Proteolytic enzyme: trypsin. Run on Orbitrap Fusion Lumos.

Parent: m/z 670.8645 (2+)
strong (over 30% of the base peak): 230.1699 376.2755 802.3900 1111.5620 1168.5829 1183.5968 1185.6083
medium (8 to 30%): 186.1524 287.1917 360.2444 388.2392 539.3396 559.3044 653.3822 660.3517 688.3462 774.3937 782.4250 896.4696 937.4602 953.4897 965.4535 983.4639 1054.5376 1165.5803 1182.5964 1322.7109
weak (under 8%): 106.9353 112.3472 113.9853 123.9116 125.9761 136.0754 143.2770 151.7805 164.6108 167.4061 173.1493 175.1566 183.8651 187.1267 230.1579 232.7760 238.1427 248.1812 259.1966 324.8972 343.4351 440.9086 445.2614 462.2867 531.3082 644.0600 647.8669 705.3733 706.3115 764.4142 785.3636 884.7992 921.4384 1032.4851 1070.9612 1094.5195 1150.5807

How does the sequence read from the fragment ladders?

The precursor sits at m/z 670.8645 with charge 2+, so the neutral mass is 1339.714 Da.

Start at 19.018 (water plus a proton) and follow the y series from the C-terminus:
y1 376.2755: +357.2577 = K(+229.16)
y2 539.3396: +163.0641 = Y
y3 653.3822: +114.0426 = N
y4 782.4250: +129.0428 = E
y5 896.4696: +114.0446 = N
y6 953.4897: +57.0201 = G
y7 1054.5376: +101.0479 = T
Difference between MH+ and the last y ion: 286.18 = G with the terminal +229.16

b ladder from the N-terminus, baseline proton = 1.007:
b1 287.1917: +286.1844 = G with the terminal +229.16
b2 388.2392: +101.0475 = T
b3 445.2614: +57.0222 = G
b4 559.3044: +114.0430 = N
b5 688.3462: +129.0418 = E
b6 802.3900: +114.0438 = N
b7 965.4535: +163.0635 = Y
Subtract the last b ion from the whole peptide (MH+, less water): 357.26 = K(+229.16)

Matched to [TMT6plex]-GTGNENYK[TMT6plex], 1339.714 Da calc.

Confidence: high
Labelled peaks: 136.0754 Imm-Y, 230.1699 whole tag, 259.1966 a1+, 287.1917 b1+, 360.2444 a2+, 376.2755 y1+, 388.2392 b2+, 445.2614 b3+, 531.3082 a4+, 539.3396 y2+, 559.3044 b4+, 653.3822 y3+, 660.3517 a5+, 688.3462 b5+, 764.4142 y4-H2O+, 774.3937 a6+, 782.4250 y4+, 785.3636 b6-NH3+, 802.3900 b6+, 896.4696 y5+, 937.4602 a7+, 953.4897 y6+, 965.4535 b7+, 1054.5376 y7+